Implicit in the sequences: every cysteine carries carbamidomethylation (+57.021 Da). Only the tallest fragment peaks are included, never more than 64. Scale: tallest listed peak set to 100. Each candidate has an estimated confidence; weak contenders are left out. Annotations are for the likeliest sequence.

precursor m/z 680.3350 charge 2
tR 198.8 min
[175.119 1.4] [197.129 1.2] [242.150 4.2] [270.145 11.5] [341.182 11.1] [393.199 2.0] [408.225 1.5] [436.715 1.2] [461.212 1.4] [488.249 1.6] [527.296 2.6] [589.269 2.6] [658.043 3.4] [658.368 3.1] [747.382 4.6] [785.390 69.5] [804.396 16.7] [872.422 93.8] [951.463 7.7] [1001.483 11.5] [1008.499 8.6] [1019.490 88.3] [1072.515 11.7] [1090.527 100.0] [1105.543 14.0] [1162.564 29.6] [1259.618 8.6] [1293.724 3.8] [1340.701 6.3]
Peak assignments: 175.119 is y1 | 461.212 is y4 | 589.269 is y5 | 785.390 is y7 | 393.199 is y7++ | 872.422 is y8 | 436.715 is y8++ | 1019.490 is y9 | 1090.527 is y10 | 270.145 is b3 | 341.182 is b4 | 488.249 is b5 | 1001.483 is y9-H2O | 1072.515 is y10-H2O | 242.150 is a3 | 197.129 is PV internal
Ranking:
1. (ac)-AGVAFSPVQNGDR (confidence 99%)
Modified residues: acetylation on the N-terminus
Theoretical neutral mass: 1358.6579 Da
Mass error: -1.8 ppm
Backbone bonds with an ion: 7 of 12
Protein's organism: Physcomitrium patens
Neutral mass: 1358.655 Da
Residues the ladder does not order: A1-V3, P7-V8, N10-D12

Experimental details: Species sampled: Physcomitrium patens. The protease used was trypsin. Mass spectrometer used: LTQ Orbitrap Velos.